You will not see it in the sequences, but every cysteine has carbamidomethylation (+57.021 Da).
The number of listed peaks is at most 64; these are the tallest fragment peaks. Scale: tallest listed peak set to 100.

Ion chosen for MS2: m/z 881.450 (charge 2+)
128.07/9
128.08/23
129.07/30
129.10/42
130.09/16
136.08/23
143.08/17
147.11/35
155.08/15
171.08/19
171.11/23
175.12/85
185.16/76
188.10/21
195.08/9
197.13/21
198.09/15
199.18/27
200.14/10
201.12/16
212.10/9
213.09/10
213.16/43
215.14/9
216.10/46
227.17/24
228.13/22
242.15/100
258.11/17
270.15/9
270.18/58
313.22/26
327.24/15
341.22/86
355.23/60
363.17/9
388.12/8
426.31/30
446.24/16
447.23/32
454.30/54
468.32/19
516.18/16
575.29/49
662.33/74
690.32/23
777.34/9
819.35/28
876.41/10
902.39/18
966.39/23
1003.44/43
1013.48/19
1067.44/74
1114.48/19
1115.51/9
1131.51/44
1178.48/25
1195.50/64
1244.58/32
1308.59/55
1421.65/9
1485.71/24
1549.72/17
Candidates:
* VIGALLQTM[+15.9949]EDQGSQR	90%
Calculated monoisotopic mass: 1760.8727 Da
Explained intensity: 67%
Bond coverage: 12 of 15
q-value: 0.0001
Source protein: Importin-5 (IPO5, A0A674GMR7)
Organism: Taeniopygia guttata
Measured neutral mass: 1760.885 Da
Fragment annotation:
128.07/9 "none"
128.08/23 "none"
129.07/30 "internal GA"
129.10/42 "none"
130.09/16 "none"
136.08/23 "none"
143.08/17 "none"
147.11/35 "none"
155.08/15 "none"
171.08/19 "none"
171.11/23 "internal IG"
175.12/85 "y1"
185.16/76 "a2"
188.10/21 "internal SQ-CO"
195.08/9 "none"
197.13/21 "none"
198.09/15 "internal SQ-H2O"
199.18/27 "internal LL-CO"
200.14/10 "none"
201.12/16 "none"
212.10/9 "none"
213.09/10 "none"
213.16/43 "b2"
215.14/9 "none"
216.10/46 "internal SQ"
227.17/24 "internal LL"
228.13/22 "none"
242.15/100 "internal LQ"
258.11/17 "none"
270.15/9 "none"
270.18/58 "b3"
313.22/26 "a4"
327.24/15 "none"
341.22/86 "b4"
355.23/60 "internal LLQ"
363.17/9 "none"
388.12/8 "none"
426.31/30 "a5"
446.24/16 "none"
447.23/32 "y4"
454.30/54 "b5"
468.32/19 "none"
516.18/16 "none"
575.29/49 "y5"
662.33/74 "none"
690.32/23 "y6"
777.34/9 "none"
819.35/28 "y7"
876.41/10 "none"
902.39/18 "y8-CH4SO"
966.39/23 "y8"
1003.44/43 "y9-CH4SO"
1013.48/19 "none"
1067.44/74 "y9"
1114.48/19 "none"
1115.51/9 "none"
1131.51/44 "none"
1178.48/25 "y10-NH3"
1195.50/64 "y10"
1244.58/32 "y11-CH4SO"
1308.59/55 "y11"
1421.65/9 "none"
1485.71/24 "none"
1549.72/17 "y14"

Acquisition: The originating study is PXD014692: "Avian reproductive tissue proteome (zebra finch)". The origin of the sample is Taeniopygia guttata. Gonads dounced in RIPA buffer, 150 µg protein run on NuPAGE gel, 4 molecular-weight fractions per sample, in-gel trypsin digestion, StageTip desalting; EASY-nLC 1200 C18 215-min gradient, Q Exactive HF Top20 DDA, MaxQuant LFQ. Recorded for this sample: run type: fraction series; extract: RIPA buffer protein extract, SDS-PAGE in-gel tryptic digest. The sample was digested using trypsin. Dissociation method: HCD.